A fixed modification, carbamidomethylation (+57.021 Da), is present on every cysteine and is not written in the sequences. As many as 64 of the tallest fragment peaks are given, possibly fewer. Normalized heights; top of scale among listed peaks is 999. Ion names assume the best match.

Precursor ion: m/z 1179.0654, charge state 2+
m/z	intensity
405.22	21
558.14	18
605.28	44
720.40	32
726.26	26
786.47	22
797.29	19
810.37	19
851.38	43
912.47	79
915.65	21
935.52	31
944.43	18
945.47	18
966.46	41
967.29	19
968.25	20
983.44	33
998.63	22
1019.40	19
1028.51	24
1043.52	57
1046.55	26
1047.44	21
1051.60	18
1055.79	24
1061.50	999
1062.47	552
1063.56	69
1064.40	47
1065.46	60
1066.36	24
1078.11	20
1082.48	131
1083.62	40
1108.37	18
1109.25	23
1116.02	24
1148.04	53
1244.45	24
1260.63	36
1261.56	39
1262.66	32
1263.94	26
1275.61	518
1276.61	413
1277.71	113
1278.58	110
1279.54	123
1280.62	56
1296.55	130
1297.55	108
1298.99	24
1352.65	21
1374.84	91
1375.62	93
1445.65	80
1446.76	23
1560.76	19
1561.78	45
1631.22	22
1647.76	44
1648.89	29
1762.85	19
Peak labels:
  605.28 y5
  720.40 y6 +D
  851.38 y7 +M
  1061.50 y9 +PL
  1275.61 y11 +TL
  1374.84 y12 +V
  1445.65 y13 +A
  1560.76 y14 +D
  1647.76 y15 +S
  797.29 b7
  912.47 b8 +D
  983.44 b9 +A
  1082.48 b10 +V
  1296.55 b12 +TL
  1043.52 y9-H2O
  966.46 b9-NH3
  1065.46 b10-NH3
  1279.54 b12-NH3
  1375.62 b13-H2O
  967.29 b9-NH3 isotope
  1062.47 y9 isotope
  1066.36 b10-NH3 isotope
  1083.62 b10 isotope
  1276.61 y11 isotope
  1280.62 b12-NH3 isotope
  1297.55 b12 isotope
  1446.76 y13 isotope
  1648.89 y15 isotope
Suggested sequence: AVFDYNSDAVTLPLMDSIEEK, 99%
PTMs: none
Calculated monoisotopic mass: 2356.1144 Da
Mass error: +0.8 ppm
Intensity explained: 77%
Bond coverage: 9 of 20
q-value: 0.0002
Protein: Putative signal peptide peptidase (C4B63_10g99, A0A2V2VRT0)
Residues: 288-308
Organism: Trypanosoma cruzi
Observed mass: 2356.116 Da

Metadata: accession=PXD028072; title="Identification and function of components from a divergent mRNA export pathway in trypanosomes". Taxonomy: Trypanosoma cruzi Dm28c. The sample: strain: Dm28c; genotype: wild type. Proteolysis was carried out with trypsin. MS instrument: LTQ Orbitrap XL ETD. Low-resolution MS/MS; allow 0.5 m/z on fragment masses.